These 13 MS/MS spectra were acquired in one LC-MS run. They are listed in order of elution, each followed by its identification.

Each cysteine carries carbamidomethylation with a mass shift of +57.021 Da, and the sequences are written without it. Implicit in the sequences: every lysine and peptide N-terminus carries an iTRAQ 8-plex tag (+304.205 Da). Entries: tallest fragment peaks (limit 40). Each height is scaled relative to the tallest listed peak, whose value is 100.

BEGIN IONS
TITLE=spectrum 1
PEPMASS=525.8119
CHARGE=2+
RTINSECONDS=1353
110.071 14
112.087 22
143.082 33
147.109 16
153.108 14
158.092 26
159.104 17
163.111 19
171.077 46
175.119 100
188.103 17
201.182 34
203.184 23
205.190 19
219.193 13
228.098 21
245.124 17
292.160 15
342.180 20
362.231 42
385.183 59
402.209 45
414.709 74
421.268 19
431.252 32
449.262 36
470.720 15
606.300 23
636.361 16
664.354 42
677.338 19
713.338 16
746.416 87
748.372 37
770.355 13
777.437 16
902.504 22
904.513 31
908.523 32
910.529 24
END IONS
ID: GSSQLVR [95%]
Stretches of unproven order: S3-Q4
Fragment annotation:
| m/z | ion |
|---|---|
| 112.087 | R-NH3 immonium |
| 158.092 | y1-NH3 |
| 175.119 | y1 |
| 362.231 | b1 |
| 421.268 | a2 |
| 431.252 | b2-H2O |
| 449.262 | b2 |
| 636.361 | a4 |
| 664.354 | b4 |
| 777.437 | b5 |

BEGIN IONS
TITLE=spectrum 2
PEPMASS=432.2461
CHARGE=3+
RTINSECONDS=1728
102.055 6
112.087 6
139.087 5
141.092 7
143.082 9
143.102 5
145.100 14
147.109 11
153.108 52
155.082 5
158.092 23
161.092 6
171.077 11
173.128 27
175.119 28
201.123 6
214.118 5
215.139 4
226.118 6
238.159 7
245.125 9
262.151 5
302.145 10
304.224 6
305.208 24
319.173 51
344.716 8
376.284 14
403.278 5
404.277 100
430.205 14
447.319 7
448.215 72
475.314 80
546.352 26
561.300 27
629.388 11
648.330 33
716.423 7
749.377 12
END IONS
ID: VAATSIEGSR [99%]
Stretches of unproven order: none
Fragment annotation:
| m/z | ion |
|---|---|
| 102.055 | E immonium |
| 112.087 | R-NH3 immonium |
| 143.082 | internal AA |
| 158.092 | y1-NH3 |
| 173.128 | internal SI-CO |
| 175.119 | y1 |
| 201.123 | internal SI |
| 245.125 | y2-NH3 |
| 262.151 | y2 |
| 302.145 | y3-NH3 |
| 319.173 | y3 |
| 376.284 | a1 |
| 404.277 | b1 |
| 430.205 | y4-H2O |
| 447.319 | a2 |
| 448.215 | y4 |
| 475.314 | b2 |
| 546.352 | b3 |
| 561.300 | y5 |
| 629.388 | b4-H2O |
| 648.330 | y6 |
| 716.423 | b5-H2O |
| 749.377 | y7 |

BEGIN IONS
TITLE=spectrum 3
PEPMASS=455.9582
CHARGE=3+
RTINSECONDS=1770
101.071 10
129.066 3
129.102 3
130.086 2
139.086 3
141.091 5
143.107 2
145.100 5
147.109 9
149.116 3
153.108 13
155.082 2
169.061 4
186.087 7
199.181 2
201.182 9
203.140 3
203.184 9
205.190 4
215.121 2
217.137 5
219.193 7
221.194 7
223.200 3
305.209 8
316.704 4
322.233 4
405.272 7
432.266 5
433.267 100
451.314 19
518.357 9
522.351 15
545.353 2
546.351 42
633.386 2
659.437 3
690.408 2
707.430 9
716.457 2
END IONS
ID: QIIGQAK [99%]
Stretches of unproven order: none
Fragment annotation:
| m/z | ion |
|---|---|
| 101.071 | Q immonium |
| 186.087 | internal GQ |
| 305.209 | intact tag |
| 405.272 | a1 |
| 433.267 | b1 |
| 451.314 | y1 |
| 518.357 | a2 |
| 522.351 | y2 |
| 546.351 | b2 |
| 633.386 | y3-NH3 |
| 659.437 | b3 |
| 690.408 | y4-NH3 |
| 707.430 | y4 |
| 716.457 | b4 |

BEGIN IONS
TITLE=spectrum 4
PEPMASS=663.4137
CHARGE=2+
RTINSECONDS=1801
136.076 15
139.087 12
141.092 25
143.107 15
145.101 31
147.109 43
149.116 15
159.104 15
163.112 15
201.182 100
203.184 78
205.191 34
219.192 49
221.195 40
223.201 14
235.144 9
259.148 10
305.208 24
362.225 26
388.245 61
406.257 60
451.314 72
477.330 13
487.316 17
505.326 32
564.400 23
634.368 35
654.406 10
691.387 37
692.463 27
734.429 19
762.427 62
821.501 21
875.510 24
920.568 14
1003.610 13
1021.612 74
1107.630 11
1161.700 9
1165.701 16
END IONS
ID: TVEGALK [99%]
Stretches of unproven order: none
Fragment annotation:
| m/z | ion |
|---|---|
| 406.257 | b1 |
| 451.314 | y1 |
| 477.330 | a2 |
| 487.316 | b2-H2O |
| 505.326 | b2 |
| 564.400 | y2 |
| 634.368 | b3 |
| 654.406 | parent-H2O++ |
| 691.387 | b4 |
| 692.463 | y4 |
| 734.429 | a5 |
| 762.427 | b5 |
| 821.501 | y5 |
| 875.510 | b6 |
| 920.568 | y6 |

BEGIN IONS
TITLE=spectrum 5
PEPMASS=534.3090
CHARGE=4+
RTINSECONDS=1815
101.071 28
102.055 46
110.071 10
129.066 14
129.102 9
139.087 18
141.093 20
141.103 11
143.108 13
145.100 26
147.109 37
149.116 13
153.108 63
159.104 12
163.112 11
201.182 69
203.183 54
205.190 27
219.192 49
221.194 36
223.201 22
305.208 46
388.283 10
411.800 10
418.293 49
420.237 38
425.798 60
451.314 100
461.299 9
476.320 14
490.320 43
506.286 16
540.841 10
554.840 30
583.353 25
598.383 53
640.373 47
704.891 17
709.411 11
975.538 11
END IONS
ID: LKEEGNEQFK [99%]
Stretches of unproven order: none
Fragment annotation:
| m/z | ion |
|---|---|
| 101.071 | Q immonium |
| 102.055 | E immonium |
| 305.208 | intact tag |
| 418.293 | b1 |
| 425.798 | b2++ |
| 451.314 | y1 |
| 490.320 | b3++ |
| 554.840 | b4++ |
| 583.353 | b5++ |
| 598.383 | y2 |
| 640.373 | b6++ |
| 704.891 | b7++ |
| 709.411 | y3-NH3 |

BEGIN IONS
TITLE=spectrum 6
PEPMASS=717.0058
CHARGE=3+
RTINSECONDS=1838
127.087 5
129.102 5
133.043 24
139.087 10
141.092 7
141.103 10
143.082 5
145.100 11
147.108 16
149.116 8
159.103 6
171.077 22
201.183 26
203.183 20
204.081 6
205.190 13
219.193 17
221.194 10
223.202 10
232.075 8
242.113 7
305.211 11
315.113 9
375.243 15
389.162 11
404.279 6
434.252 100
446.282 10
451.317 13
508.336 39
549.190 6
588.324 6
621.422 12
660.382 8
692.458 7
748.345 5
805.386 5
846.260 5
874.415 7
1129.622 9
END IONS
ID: EPGCGCCATCALGK [99%]
Stretches of unproven order: P2-G3, C6-C10
Fragment annotation:
| m/z | ion |
|---|---|
| 133.043 | C(cam) immonium |
| 305.211 | intact tag |
| 315.113 | internal PGC |
| 434.252 | b1 |
| 451.317 | y1 |
| 508.336 | y2 |
| 588.324 | b3 |
| 621.422 | y3 |
| 692.458 | y4 |
| 748.345 | b4 |
| 805.386 | b5 |

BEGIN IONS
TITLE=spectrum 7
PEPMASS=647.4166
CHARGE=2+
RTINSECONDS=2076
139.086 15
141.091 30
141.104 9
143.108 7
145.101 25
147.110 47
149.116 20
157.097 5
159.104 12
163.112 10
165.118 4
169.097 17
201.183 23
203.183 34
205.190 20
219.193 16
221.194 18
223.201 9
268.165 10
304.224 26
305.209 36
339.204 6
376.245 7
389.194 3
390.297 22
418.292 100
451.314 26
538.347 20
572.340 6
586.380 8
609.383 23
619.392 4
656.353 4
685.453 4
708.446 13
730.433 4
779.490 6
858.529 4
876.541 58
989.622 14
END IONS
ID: LPAVASK [99%]
Stretches of unproven order: none
Fragment annotation:
| m/z | ion |
|---|---|
| 268.165 | internal PAV |
| 305.209 | intact tag |
| 390.297 | a1 |
| 418.292 | b1 |
| 451.314 | y1 |
| 538.347 | y2 |
| 586.380 | b3 |
| 609.383 | y3 |
| 685.453 | b4 |
| 708.446 | y4 |
| 779.490 | y5 |
| 858.529 | y6-H2O |
| 876.541 | y6 |

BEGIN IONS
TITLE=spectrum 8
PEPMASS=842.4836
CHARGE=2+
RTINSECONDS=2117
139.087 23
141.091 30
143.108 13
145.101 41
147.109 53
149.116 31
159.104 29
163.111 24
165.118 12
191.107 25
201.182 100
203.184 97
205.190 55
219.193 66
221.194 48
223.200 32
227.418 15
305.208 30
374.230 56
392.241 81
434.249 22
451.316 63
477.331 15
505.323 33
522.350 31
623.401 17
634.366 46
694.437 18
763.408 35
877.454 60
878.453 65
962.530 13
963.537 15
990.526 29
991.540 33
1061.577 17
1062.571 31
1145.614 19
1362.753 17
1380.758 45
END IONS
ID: SLEENLATAK [99%]
Stretches of unproven order: none
Fragment annotation:
| m/z | ion |
|---|---|
| 392.241 | b1 |
| 451.316 | y1 |
| 477.331 | a2 |
| 505.323 | b2 |
| 522.350 | y2 |
| 623.401 | y3 |
| 634.366 | b3 |
| 694.437 | y4 |
| 763.408 | b4 |
| 877.454 | b5 |
| 878.453 | b5 iso1 |
| 990.526 | b6 |
| 1061.577 | b7 |
| 1145.614 | b8-NH3 |

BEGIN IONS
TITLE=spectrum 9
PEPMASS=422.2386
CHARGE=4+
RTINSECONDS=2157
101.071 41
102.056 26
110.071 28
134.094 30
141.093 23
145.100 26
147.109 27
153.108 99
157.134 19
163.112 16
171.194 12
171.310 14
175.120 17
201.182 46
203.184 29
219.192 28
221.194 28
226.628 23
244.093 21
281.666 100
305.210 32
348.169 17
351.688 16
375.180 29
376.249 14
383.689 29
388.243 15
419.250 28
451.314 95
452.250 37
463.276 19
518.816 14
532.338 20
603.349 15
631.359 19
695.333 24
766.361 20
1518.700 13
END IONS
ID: M[Oxidation]ENALDQLK [99%]
Stretches of unproven order: E2-N3, L5-L8
Fragment annotation:
| m/z | ion |
|---|---|
| 101.071 | Q immonium |
| 102.056 | E immonium |
| 305.210 | intact tag |
| 451.314 | y1 |
| 452.250 | b1 |
| 695.333 | b3 |
| 766.361 | b4 |

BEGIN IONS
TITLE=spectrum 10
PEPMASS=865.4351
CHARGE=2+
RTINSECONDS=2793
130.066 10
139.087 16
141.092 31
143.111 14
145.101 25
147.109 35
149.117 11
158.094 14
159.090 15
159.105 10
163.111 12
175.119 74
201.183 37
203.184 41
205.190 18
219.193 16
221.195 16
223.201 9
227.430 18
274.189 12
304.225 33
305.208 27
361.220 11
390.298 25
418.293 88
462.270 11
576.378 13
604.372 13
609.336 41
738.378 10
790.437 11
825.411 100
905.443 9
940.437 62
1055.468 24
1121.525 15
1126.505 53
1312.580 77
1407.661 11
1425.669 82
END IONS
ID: LWADDSEFTSVR [99%]
Stretches of unproven order: none
Fragment annotation:
| m/z | ion |
|---|---|
| 158.094 | y1-NH3 |
| 159.090 | W immonium |
| 175.119 | y1 |
| 274.189 | y2 |
| 361.220 | y3 |
| 390.298 | a1 |
| 418.293 | b1 |
| 462.270 | y4 |
| 576.378 | a2 |
| 604.372 | b2 |
| 609.336 | y5 |
| 738.378 | y6 |
| 790.437 | b4 |
| 825.411 | y7 |
| 940.437 | y8 |
| 1055.468 | y9 |
| 1121.525 | b7 |
| 1126.505 | y10 |
| 1312.580 | y11 |

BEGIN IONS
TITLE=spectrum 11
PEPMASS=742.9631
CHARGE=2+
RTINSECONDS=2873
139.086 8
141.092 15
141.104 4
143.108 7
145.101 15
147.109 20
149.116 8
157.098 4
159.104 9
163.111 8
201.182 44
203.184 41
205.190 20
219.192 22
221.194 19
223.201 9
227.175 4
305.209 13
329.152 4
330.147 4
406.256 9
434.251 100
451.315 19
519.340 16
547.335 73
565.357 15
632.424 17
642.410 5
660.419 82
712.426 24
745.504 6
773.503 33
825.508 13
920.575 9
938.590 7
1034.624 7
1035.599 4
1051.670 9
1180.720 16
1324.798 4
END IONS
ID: ELLIFNK [99%]
Stretches of unproven order: none
Fragment annotation:
| m/z | ion |
|---|---|
| 227.175 | internal LL |
| 305.209 | intact tag |
| 406.256 | a1 |
| 434.251 | b1 |
| 451.315 | y1 |
| 519.340 | a2 |
| 547.335 | b2 |
| 565.357 | y2 |
| 632.424 | a3 |
| 642.410 | b3-H2O |
| 660.419 | b3 |
| 712.426 | y3 |
| 745.504 | a4 |
| 773.503 | b4 |
| 825.508 | y4 |
| 920.575 | b5 |
| 938.590 | y5 |
| 1051.670 | y6 |

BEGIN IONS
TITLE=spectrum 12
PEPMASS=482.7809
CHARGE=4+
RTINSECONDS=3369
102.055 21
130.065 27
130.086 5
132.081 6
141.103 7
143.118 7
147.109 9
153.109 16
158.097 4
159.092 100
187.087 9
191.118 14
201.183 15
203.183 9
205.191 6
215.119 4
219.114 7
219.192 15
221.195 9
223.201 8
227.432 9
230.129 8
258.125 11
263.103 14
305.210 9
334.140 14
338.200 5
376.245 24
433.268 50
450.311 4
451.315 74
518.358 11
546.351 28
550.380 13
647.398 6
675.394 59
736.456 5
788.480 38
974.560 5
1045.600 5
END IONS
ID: AGIELWAFDAVK [99%]
Stretches of unproven order: D9-A10
Fragment annotation:
| m/z | ion |
|---|---|
| 102.055 | E immonium |
| 159.092 | W immonium |
| 191.118 | internal AF-CO |
| 219.114 | internal AF |
| 263.103 | internal FD |
| 305.210 | intact tag |
| 334.140 | internal AFD |
| 376.245 | b1 |
| 433.268 | b2 |
| 451.315 | y1 |
| 518.358 | a3 |
| 546.351 | b3 |
| 550.380 | y2 |
| 647.398 | a4 |
| 675.394 | b4 |
| 736.456 | y4 |
| 788.480 | b5 |
| 974.560 | b6 |
| 1045.600 | b7 |

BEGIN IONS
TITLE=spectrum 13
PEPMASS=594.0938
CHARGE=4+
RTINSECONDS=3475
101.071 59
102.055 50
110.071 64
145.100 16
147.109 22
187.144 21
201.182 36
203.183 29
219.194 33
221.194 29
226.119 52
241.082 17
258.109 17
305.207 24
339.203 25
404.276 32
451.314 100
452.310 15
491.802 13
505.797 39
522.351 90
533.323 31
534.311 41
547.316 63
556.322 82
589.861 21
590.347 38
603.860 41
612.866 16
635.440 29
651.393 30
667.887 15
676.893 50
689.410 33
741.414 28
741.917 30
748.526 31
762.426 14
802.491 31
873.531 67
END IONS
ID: VEGVLAHTIQELQEAK [99%]
Stretches of unproven order: L12-Q13
Fragment annotation:
| m/z | ion |
|---|---|
| 101.071 | Q immonium |
| 102.055 | E immonium |
| 110.071 | H immonium |
| 258.109 | internal QE |
| 404.276 | b1 |
| 451.314 | y1 |
| 505.797 | b7++ |
| 522.351 | y2 |
| 533.323 | b2 |
| 547.316 | b8-H2O++ |
| 556.322 | b8++ |
| 590.347 | b3 |
| 603.860 | b9-H2O++ |
| 612.866 | b9++ |
| 651.393 | y3 |
| 667.887 | b10-H2O++ |
| 676.893 | b10++ |
| 689.410 | b4 |
| 741.414 | b11++ |
| 741.917 | y10-H2O++ |
| 762.426 | y4-NH3 |
| 802.491 | b5 |
| 873.531 | b6 |

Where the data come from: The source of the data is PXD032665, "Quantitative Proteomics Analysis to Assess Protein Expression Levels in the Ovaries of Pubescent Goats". Taxonomy: Capra hircus. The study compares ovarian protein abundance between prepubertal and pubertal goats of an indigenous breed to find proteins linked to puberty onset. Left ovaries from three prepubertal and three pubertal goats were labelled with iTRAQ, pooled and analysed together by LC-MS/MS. Conditions of this sample: strain: Anhui white goat; material: ovary; itraq mix: prepubertal and pubertal ovaries. Protease for the digest: trypsin. The data come from Q Exactive HF.